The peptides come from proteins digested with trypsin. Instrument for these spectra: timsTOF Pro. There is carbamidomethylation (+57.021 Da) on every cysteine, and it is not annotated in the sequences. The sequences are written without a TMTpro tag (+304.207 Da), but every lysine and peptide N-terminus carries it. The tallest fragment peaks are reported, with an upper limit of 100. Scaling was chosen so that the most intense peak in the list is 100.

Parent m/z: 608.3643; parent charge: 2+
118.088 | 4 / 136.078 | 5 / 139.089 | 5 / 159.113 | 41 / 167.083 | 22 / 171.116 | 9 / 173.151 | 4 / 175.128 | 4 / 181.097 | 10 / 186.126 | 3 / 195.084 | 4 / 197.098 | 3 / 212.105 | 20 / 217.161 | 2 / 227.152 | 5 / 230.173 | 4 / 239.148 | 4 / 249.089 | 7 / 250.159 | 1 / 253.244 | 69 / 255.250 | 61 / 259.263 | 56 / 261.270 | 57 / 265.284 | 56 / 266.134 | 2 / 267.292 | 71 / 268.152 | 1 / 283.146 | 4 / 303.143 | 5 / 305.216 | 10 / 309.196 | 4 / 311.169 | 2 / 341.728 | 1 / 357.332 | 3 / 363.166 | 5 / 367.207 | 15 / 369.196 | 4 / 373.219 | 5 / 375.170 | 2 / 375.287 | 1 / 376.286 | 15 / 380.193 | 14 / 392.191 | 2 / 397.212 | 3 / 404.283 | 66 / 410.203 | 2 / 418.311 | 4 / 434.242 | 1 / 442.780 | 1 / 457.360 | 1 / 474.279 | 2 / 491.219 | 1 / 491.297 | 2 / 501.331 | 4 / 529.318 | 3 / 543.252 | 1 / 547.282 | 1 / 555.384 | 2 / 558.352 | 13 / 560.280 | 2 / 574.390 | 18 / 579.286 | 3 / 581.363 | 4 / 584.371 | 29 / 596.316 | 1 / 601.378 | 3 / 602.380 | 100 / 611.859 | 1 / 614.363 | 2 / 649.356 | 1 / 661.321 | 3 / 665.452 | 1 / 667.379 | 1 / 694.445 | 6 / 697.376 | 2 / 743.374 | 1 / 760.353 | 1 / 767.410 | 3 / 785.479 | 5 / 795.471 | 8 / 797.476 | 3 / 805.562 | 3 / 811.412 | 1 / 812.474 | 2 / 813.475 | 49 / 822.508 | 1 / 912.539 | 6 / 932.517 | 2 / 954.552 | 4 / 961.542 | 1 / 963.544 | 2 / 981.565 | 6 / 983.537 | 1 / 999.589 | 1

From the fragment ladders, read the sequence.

The precursor appears at m/z 608.3643 with charge 2+; its neutral mass is 1214.714 Da.

The b-ion series, read from the N-terminus, with a start of 1.007 (one proton):
b1 404.283: +403.276 = V with the terminal +304.21
b2 501.331: +97.048 = P
b3 602.380: +101.049 = T
b5 813.475: +211.095 = a mass that would fit N + P
b6 912.539: +99.064 = V
b7 999.589: +87.050 = S
MH+ less water exceeds the last b ion by 198.12, corresponding to possibly V + V

Reading, N- to C-terminus: VPT[gap 211.095]VS[gap 198.12] (unresolved stretches are given as masses).

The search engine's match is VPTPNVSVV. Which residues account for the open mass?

- PN: calculated 211.096, observed 211.095
- VV: calculated 198.137, observed 198.12
The peptide's calculated mass is 1214.720 Da.

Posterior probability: 0.98
Peak identities:
118.088,y1
614.363,y6
404.283,b1
501.331,b2
602.380,b3
813.475,b5
912.539,b6
999.589,b7
697.376,y7-18
584.371,b3-18
795.471,b5-18
981.565,b7-18
376.286,a1
574.390,a3
785.479,a5
311.169,int. PNV
410.203,int. PTPN
305.216,intact tag